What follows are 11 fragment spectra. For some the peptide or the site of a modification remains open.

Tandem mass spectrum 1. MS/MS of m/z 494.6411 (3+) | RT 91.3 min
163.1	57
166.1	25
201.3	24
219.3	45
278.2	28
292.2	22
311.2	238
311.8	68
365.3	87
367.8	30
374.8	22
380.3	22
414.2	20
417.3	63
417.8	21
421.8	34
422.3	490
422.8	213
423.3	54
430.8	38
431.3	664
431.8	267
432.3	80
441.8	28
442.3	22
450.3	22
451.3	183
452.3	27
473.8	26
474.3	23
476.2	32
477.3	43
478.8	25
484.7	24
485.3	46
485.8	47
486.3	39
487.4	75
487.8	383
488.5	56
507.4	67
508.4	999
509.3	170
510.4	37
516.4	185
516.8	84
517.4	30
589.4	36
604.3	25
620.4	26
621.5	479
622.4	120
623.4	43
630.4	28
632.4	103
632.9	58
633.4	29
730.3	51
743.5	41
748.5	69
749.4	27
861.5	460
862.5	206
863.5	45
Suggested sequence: unidentified

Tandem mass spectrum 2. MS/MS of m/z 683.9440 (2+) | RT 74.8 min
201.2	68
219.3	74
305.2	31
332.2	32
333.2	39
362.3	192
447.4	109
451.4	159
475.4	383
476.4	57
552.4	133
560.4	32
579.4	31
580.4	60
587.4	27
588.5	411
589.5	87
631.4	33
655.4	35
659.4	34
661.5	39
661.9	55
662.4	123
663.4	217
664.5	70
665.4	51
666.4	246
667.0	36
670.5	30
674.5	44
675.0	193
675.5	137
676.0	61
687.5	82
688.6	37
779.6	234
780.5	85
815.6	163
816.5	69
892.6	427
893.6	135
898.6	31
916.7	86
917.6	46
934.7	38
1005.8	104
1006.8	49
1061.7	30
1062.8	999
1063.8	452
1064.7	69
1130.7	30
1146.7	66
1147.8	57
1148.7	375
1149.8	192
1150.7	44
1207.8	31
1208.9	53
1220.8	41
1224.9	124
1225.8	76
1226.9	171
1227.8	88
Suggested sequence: (itraq8)-GILVQTK(itraq8)
P(correct): 0.85
Other candidates: none of these (0.15)
Marked peaks: y1 451.4 | y2 552.4 | y4 779.6 | y5 892.6 | y6 1005.8 | b1 362.3 | b2 475.4 | b3 588.5 | b4 687.5 | b5 815.6 | b6 916.7 | y3-H2O 662.4 | y3-NH3 663.4 | b4-NH3 670.5 | b6-H2O 898.6 | a2 447.4 | a3 560.4 | prec-H2O^2+ 675.0 | b2 isotope 476.4 | b3 isotope 589.5 | y3-NH3 isotope 664.5 | b4 isotope 688.6 | y4 isotope 780.5 | b5 isotope 816.5 | y5 isotope 893.6 | b6 isotope 917.6 | y6 isotope 1006.8

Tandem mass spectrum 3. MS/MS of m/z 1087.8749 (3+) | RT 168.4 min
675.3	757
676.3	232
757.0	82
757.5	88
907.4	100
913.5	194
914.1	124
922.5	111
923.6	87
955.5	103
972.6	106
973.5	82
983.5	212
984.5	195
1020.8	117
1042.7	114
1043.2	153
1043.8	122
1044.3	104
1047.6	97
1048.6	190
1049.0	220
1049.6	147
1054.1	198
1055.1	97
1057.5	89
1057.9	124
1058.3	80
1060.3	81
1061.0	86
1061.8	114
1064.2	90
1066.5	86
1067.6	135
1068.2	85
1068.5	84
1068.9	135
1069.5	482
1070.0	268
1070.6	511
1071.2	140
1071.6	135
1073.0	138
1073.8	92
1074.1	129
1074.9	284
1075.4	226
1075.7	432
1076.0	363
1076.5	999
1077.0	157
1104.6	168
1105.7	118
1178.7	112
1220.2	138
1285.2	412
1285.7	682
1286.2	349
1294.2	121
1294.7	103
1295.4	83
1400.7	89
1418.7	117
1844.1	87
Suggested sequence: (itraq8)-GWISENIPVVITTEPAEDVTMPESDDL
P(correct): 0.60
Other candidates: none of these (0.40)
Marked peaks: y6 675.3 | y8 907.4 | y13 1418.7 | b7 1104.6 | b14 1844.1 | b14^2+ 922.5 | b21^2+ 1294.2 | b14-H2O^2+ 913.5 | b21-H2O^2+ 1285.2 | y6 isotope 676.3 | b7 isotope 1105.7

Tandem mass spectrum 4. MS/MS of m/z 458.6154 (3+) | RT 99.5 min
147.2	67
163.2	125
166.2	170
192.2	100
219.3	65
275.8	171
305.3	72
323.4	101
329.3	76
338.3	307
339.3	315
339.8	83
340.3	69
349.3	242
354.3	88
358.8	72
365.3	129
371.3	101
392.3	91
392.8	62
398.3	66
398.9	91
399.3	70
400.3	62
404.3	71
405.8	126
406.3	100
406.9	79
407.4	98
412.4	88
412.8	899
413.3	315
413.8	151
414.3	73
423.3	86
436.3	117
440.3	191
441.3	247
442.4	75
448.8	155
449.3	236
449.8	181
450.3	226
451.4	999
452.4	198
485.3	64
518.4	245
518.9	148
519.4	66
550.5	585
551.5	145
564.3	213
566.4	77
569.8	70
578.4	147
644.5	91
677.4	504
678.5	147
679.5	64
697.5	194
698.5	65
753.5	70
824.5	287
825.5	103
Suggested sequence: (itraq8)-SVSVM(ox)VK(itraq8)
P(correct): 0.85
Other candidates: none of these (0.15)
Marked peaks: y1 451.4 | y2 550.5 | y2^2+ 275.8 | y3 697.5 | y3^2+ 349.3 | y4^2+ 398.9 | b1 392.3 | b3 578.4 | b4 677.4 | b4^2+ 339.3 | b5 824.5 | b5^2+ 412.8 | y1 isotope 452.4 | y2 isotope 551.5 | b4 isotope 678.5 | y3 isotope 698.5 | b5 isotope 825.5

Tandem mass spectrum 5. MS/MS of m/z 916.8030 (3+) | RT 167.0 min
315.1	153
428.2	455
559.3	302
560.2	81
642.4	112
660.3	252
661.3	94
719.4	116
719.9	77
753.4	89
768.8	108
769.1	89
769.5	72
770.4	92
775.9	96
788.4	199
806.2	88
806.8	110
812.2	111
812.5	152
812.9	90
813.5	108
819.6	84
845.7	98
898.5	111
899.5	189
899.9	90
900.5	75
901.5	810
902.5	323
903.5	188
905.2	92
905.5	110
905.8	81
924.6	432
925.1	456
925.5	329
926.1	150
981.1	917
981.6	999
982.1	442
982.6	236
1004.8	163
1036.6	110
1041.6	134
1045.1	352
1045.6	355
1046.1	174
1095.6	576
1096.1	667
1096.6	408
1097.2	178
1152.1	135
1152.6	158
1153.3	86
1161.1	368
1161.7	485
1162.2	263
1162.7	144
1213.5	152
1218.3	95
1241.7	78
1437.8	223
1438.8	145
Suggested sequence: unassigned

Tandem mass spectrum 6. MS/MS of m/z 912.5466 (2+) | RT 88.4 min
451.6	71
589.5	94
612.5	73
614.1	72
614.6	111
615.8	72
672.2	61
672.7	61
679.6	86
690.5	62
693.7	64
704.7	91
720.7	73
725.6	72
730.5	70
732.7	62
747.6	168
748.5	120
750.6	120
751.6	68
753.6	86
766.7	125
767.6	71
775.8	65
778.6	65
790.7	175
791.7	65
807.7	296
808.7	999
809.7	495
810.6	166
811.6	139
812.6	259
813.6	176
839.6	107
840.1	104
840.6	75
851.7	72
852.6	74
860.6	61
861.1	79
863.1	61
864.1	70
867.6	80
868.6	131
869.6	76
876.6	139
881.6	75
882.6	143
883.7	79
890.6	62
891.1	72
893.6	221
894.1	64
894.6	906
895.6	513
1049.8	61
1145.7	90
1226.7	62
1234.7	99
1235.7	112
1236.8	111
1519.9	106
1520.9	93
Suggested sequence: no reliable match

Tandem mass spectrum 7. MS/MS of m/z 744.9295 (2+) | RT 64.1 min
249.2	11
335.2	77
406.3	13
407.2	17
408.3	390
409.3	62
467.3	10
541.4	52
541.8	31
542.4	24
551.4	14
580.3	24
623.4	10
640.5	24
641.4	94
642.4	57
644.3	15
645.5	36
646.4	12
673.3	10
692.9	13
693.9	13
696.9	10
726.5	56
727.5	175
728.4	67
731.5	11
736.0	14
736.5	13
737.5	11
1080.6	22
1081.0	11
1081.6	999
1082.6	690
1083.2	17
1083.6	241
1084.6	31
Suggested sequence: none found

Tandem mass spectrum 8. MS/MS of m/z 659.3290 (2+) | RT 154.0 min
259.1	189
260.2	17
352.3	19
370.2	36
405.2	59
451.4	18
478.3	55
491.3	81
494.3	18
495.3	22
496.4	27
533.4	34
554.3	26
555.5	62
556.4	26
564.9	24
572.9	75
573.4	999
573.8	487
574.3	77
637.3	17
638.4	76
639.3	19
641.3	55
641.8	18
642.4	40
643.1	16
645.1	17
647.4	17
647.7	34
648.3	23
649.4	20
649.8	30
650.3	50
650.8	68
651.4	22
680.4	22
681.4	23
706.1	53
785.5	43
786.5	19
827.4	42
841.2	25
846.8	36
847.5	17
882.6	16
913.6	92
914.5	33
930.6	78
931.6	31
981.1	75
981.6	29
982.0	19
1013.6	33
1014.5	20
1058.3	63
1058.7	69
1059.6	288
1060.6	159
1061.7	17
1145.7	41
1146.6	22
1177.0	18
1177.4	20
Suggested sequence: no peptide assigned

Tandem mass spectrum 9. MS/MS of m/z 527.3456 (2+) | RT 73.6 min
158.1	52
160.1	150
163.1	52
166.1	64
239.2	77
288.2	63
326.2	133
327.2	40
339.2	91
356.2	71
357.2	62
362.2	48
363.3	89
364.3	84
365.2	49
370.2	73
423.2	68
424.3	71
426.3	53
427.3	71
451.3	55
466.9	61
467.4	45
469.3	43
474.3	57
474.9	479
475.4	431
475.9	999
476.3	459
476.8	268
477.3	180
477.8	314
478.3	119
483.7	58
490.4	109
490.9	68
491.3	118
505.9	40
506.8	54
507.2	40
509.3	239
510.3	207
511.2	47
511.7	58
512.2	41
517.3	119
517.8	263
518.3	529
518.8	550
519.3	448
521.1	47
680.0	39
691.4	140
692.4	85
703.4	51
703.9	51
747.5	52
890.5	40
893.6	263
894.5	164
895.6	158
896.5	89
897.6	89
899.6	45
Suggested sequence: no peptide assigned

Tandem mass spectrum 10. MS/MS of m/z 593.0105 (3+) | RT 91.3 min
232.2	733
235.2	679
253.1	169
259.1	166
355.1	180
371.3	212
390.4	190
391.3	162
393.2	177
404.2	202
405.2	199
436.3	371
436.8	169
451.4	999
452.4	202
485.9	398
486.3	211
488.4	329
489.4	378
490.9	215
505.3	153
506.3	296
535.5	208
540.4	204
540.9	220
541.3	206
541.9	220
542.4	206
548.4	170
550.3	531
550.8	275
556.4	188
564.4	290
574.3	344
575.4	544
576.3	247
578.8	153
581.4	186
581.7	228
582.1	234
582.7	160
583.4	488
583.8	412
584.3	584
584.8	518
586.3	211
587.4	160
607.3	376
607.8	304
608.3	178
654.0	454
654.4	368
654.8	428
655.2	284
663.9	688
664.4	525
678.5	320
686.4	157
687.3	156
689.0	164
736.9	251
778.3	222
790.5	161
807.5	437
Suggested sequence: (itraq8)-HIANMVENLK(itraq8)
P(correct): 0.85
Other candidates: none of these (0.15)
Marked peaks: y1 451.4 | y2 564.4 | y3 678.5 | y4 807.5 | b5^2+ 436.3 | b6^2+ 485.9 | b7^2+ 550.3 | b8^2+ 607.3 | b9^2+ 663.9 | y4-NH3 790.5 | y1 isotope 452.4

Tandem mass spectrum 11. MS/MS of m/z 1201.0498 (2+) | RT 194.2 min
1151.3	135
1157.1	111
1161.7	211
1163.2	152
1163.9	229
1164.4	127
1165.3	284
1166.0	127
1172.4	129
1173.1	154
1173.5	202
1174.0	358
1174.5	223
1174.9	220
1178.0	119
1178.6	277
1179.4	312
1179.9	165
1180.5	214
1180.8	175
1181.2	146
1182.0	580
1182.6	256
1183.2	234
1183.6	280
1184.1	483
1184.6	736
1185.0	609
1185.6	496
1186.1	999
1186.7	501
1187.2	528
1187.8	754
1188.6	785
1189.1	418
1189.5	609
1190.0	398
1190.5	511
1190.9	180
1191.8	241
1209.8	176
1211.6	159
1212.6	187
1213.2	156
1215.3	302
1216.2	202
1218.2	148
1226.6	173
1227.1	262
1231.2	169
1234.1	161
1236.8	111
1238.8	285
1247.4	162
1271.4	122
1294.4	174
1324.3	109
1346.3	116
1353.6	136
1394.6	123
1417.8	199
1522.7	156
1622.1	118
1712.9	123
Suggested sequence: no reliable match

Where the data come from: The sample originates from Rattus norvegicus. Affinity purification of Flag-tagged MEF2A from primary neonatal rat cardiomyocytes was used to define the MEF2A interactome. Recorded for this sample: strain: Sprague Dawley; material: primary neonatal cardiomyocytes; treatment: anti-Flag immunoprecipitation; medium: DMEM/F12 with 10% fetal bovine serum; mixed conditions: 3 Flag-MEF2A transfected and 3 non-transfected control IPs. Digested with trypsin. Note that the data were acquired on Orbitrap Fusion with CID fragmentation. Expect fragment mass errors of up to 0.5 m/z.